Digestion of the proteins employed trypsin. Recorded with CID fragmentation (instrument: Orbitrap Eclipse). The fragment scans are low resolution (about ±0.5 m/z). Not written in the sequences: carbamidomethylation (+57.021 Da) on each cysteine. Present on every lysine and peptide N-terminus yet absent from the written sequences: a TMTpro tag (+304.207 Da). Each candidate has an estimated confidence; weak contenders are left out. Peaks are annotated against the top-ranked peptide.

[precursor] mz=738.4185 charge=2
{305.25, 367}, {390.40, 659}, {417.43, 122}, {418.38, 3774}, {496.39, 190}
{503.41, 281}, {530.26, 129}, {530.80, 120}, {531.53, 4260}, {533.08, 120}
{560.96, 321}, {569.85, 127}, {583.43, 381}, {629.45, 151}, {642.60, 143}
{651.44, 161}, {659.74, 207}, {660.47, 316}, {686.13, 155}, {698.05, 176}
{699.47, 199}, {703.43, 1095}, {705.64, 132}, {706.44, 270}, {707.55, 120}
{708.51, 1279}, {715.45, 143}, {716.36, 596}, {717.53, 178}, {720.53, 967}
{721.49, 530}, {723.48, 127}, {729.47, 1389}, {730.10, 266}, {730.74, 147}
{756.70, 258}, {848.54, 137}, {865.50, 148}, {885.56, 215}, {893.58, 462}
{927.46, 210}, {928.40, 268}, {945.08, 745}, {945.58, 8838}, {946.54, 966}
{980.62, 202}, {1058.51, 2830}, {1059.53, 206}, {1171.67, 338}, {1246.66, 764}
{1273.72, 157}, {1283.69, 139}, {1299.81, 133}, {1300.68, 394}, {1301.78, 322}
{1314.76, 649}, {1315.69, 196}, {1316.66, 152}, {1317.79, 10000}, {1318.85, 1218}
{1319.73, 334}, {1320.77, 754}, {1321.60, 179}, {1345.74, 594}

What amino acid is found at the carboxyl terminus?
Arginine, symbol R.

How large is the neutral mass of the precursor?
Taking the proton mass 1.00728 off the m/z and then multiplying by 2 gives 1474.822 Da.

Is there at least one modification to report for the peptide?
No, there is none to report.

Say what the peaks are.
945.58 (y8); 531.53 (b2); 418.38 (b1); 1058.51 (y9); 729.47 (precursor-H2O++); 703.43 (y6-NH3); 720.53 (y6); 946.54 (y8 iso1); 390.40 (a1); 721.49 (y6 iso1); 893.58 (b5); 583.43 (y5); 503.41 (a2); 928.40 (y8-NH3); 756.70 (b4); 927.46 (y8-H2O); 1059.53 (y9 iso1); 980.62 (b6)

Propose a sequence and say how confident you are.
LIPQHSGTYR
Estimated confidence: 99%
Alternative assignments: none in contention

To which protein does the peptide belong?
Gamma-crystallin B (Crygb, P04344), residues 81 to 90.

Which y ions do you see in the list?
y5, y6, y8 and y9.

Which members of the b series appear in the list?
b1, b2, b4, b5 and b6.